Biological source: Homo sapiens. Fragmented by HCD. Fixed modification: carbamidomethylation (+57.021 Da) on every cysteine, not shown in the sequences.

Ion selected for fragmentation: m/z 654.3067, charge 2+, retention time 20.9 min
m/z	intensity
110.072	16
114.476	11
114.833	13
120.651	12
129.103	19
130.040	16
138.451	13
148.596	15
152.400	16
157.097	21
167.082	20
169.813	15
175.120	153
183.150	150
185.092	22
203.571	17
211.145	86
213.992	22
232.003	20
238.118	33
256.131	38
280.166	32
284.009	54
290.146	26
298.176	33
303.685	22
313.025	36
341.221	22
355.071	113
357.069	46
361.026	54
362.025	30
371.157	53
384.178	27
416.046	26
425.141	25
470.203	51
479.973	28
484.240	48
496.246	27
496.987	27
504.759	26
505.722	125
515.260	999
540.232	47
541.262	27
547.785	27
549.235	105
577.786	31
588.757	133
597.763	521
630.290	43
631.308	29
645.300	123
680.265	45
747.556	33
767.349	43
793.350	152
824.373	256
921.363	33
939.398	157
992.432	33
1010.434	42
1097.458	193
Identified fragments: imm(H) 110.072, int PS-CO 157.097, int PS-H2O 167.082, y1 175.120, a2 183.150, int PS 185.092, b2 211.145, int PSA-H2O 238.118, int PSA 256.131, b3-H2O 280.166, y2 290.146, b3 298.176, int PSAN[+0.9840] 371.157, y6 2+ 384.178, int N[+0.9840]GHD 425.141, y8 2+ 470.203, b5 484.240, y9 2+ 505.722, y4 515.260, y10-H2O 2+ 540.232, b6 541.262, y10 2+ 549.235, y11-H2O 2+ 588.757, y11 2+ 597.763, y5 630.290, precursor-H2O 2+ 645.300, y6 767.349, b8 793.350, y7 824.373, y8 939.398, y9-H2O 992.432, y9 1010.434, y10 1097.458
Top hit: LPSAN[+0.9840]GHDPQDR - 99%
Mods: deamidation on N5; Elemental formula: C53H82N18O21; Monoisotopic mass: 1306.5902 Da; Error: +6.6 ppm; Bond coverage: 10 of 11; Source protein: Voltage-dependent L-type calcium channel subunit beta-3 (CACNB3, P54284); Protein positions: 447-458; Species: Homo sapiens; Neutral mass: 1306.599 Da